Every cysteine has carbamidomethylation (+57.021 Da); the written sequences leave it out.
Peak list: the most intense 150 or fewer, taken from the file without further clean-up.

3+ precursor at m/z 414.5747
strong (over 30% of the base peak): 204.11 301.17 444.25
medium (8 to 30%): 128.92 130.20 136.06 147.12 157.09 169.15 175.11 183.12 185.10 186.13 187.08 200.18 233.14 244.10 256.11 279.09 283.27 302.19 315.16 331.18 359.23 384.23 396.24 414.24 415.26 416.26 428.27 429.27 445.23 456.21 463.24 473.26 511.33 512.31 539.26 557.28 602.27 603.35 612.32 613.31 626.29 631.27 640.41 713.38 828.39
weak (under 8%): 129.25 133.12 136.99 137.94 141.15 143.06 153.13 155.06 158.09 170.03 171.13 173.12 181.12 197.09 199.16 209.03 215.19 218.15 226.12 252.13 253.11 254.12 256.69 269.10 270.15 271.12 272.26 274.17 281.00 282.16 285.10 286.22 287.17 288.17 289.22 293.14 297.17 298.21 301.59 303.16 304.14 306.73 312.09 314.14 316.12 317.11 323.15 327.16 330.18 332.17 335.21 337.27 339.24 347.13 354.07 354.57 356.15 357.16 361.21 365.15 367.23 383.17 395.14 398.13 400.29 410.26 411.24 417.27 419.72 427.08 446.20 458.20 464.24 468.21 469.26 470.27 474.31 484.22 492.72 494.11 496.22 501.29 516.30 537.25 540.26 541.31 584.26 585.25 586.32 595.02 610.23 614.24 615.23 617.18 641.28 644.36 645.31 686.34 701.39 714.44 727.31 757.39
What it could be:
#1 KSVLESSPLPGK (secure, 99%)
Mods: none | Theoretical neutral mass: 1240.7027 Da | Error: -0.3 ppm | Cleavages seen: 8 of 11 | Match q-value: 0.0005
Annotation: 147.12: y1+, 204.11: y2+, 301.17: y3+, 511.33: y5+, 256.11: y5++, 315.16: b3+, 428.27: b4+, 644.36: b6+, 828.39: b8+, 186.13: y2-H2O+, 187.08: y2-NH3+, 396.24: y4-H2O+, 626.29: b6-H2O+, 713.38: b7-H2O+, 539.26: b5-H2O+ or b11-H2O++, 557.28: b5+ or y11++, 714.44: b7-H2O+ isotope

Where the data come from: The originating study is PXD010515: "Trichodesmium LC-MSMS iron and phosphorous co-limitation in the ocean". In terms of species, the sample is from Trichodesmium erythraeum IMS101. Experimental condition: strain: IMS101. Peptides were generated by digestion with trypsin. Instrument of acquisition: Orbitrap Fusion. Fragment m/z values are accurate only to about 0.5.